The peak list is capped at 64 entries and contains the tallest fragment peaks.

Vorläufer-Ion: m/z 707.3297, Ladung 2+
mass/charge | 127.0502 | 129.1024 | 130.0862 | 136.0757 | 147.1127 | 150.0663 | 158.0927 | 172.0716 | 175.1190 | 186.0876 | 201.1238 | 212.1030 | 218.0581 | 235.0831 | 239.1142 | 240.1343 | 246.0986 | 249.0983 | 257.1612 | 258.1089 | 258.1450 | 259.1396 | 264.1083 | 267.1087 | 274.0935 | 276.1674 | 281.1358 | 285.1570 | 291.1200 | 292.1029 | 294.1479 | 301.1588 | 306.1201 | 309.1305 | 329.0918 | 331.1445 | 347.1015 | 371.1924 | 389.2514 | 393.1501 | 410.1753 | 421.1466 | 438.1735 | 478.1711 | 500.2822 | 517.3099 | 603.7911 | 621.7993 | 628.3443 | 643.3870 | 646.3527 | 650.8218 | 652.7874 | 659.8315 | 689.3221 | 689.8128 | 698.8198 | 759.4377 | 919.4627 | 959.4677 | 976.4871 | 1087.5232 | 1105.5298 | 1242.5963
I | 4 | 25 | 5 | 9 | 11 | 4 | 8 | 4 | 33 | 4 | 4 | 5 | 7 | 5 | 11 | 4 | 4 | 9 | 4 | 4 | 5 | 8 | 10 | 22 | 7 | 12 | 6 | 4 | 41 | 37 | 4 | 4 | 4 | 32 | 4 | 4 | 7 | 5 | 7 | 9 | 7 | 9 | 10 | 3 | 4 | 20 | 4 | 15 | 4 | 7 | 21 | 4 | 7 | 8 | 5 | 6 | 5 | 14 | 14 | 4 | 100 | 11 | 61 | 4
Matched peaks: 175.1190 = y1 +R | 276.1674 = y2 +T | 389.2514 = y3 +I | 517.3099 = y4 +Q | 646.3527 = y5 +E | 759.4377 = y6 +I | 919.4627 = y7 +C[Carbamidomethyl] | 976.4871 = y8 +G | 1105.5298 = y9 +E | 1242.5963 = y10 +H | 621.7993 = y10^2 | 172.0716 = b2 +GN | 309.1305 = b3 +H | 438.1735 = b4 +E | 158.0927 = y1-17 | 259.1396 = y2-17 | 500.2822 = y4-17 | 628.3443 = y5-18 | 959.4677 = y8-17 | 1087.5232 = y9-18 | 291.1200 = b3-18 | 292.1029 = b3-17 | 421.1466 = b4-17 | 478.1711 = b5-17 | 281.1358 = a3 | 410.1753 = a4 | 698.8198 = precursor-17^2 | 218.0581 = int(GC[Carbamidomethyl]) | 239.1142 = int(HE-28) | 249.0983 = int(HE-18) | 258.1089 = int(EQ) | 267.1087 = int(HE) | 329.0918 = int(EGC[Carbamidomethyl]-18) | 331.1445 = int(GC[Carbamidomethyl]I) | 347.1015 = int(EGC[Carbamidomethyl]) | 371.1924 = int(IEQ)
First choice: GNHEGC[Carbamidomethyl]IEQITR (confidence 99%)
Modifications: carbamidomethylation on C6
Molecular formula: C56H92N20O21S
Theoretical neutral mass: 1412.6467 Da
Share of listed intensity explained: 77%
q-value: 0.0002
From protein: Trans-2-enoyl-CoA reductase [NADH] (fabV, Q73Q47)
Position in protein: 302-313
Taxon: Treponema denticola
Observed mass: 1412.645 Da
Stretches of unproven order: G1-N2

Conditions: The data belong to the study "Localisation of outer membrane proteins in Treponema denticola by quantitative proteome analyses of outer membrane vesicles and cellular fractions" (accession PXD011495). Sample: Treponema denticola ATCC 35405. Experimental condition: strain: ATCC 35405. The proteins were cleaved with trypsin. Instrument of acquisition: Q Exactive.